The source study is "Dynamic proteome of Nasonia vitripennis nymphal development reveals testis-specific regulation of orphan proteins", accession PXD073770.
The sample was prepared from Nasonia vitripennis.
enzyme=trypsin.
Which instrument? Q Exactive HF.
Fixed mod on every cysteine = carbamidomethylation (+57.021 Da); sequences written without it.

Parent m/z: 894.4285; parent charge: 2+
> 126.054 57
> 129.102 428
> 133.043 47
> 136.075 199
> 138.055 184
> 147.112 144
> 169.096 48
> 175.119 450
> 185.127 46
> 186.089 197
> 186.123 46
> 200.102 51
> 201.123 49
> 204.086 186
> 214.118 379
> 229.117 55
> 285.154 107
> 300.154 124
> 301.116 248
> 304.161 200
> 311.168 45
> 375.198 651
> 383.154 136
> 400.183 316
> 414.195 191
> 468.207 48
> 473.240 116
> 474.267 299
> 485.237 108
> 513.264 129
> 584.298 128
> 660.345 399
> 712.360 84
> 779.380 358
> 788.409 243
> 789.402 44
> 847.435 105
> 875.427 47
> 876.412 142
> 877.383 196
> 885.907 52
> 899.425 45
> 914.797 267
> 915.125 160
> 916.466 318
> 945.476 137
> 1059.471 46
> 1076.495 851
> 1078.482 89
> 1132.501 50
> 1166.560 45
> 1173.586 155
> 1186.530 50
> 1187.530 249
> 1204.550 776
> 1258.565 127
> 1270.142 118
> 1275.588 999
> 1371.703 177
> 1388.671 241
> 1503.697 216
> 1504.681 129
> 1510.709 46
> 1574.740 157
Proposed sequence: VNADLAQCQQWVAER [0.99]
PTMs: only the fixed ones
Formula: C75H118N24O25S
Intensity explained: 69%
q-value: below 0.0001
Protein: ATP-citrate synthase (100119651, A0A7M7H182)
Protein's organism: Nasonia vitripennis
Neutral mass: 1786.842 Da
Residues whose order the peaks leave open: V1-N2
Matched peaks:
133.04 Imm-C(cam)
175.12 y1
185.13 internal-LA
186.09 internal-NA
186.12 a2
200.10 internal-AQ
201.12 internal-DL-CO
214.12 b2
229.12 internal-DL
285.15 b3
300.15 internal-ADL
301.12 internal-NAD
304.16 y2
375.20 y3
383.15 b4-NH3
400.18 b4
414.20 internal-NADL
474.27 y4
513.26 b5
584.30 b6
660.35 y5
712.36 b7
788.41 y6
885.91 prec-NH3(2+)
916.47 y7
1059.47 y8-NH3
1076.50 y8
1186.53 y9-H2O
1187.53 y9-NH3
1204.55 y9
1258.57 y10-NH3
1275.59 y10
1388.67 y11
1503.70 y12
1574.74 y13